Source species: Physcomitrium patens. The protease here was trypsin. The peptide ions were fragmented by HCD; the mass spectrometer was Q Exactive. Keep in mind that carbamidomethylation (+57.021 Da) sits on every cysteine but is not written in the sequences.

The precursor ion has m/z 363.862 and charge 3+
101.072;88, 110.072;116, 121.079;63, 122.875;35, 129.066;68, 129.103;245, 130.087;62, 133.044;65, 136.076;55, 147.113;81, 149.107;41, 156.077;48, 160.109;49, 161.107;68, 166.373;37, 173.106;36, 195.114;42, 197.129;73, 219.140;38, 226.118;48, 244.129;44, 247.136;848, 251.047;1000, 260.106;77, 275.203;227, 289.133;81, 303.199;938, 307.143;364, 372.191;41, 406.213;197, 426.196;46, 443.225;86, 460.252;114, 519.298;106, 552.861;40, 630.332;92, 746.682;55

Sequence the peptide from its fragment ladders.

The uncharged mass of the precursor at m/z 363.862 (3+) is 1088.564 Da.

y ions, from the C-terminus, starting at water plus a proton (19.018):
y1 147.113: +128.095 = K
y2 307.143: +160.030 = C(+57.02)
y3 406.213: +99.070 = V
y4 519.298: +113.085 = L/I
Interval from the last y ion to the full peptide (MH+): 570.27 = residues left unassigned

b series (read from the N-terminus; start 1.007, a proton):
b2 244.129: +243.122 = a gap that could be D + K, or R + S
b3 372.191: +128.062 = Q
b4 443.225: +71.034 = A

Across the two ladders, b 443.225 to the complement of y 519.298: 128.06 = Q

So far the sequence reads <gap 243.122>QAQLVCK, with masses in place of the unread parts. Read L as L or I.

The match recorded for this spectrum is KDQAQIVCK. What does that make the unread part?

Gap 243.122 -> KD (243.122)
Whole peptide: calculated 1088.565 Da, measured 1088.564.

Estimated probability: 99%
Peak annotations:
y1 147.11
y2 307.14
y3 406.21
y4 519.30
b2 244.13
b3 372.19
b4 443.23
y1-H2O 129.10
y1-NH3 130.09
y2-H2O 289.13
y5-NH3 630.33
b2-H2O 226.12
b4-NH3 426.20
immonium Q 101.07
immonium C(cam) 133.04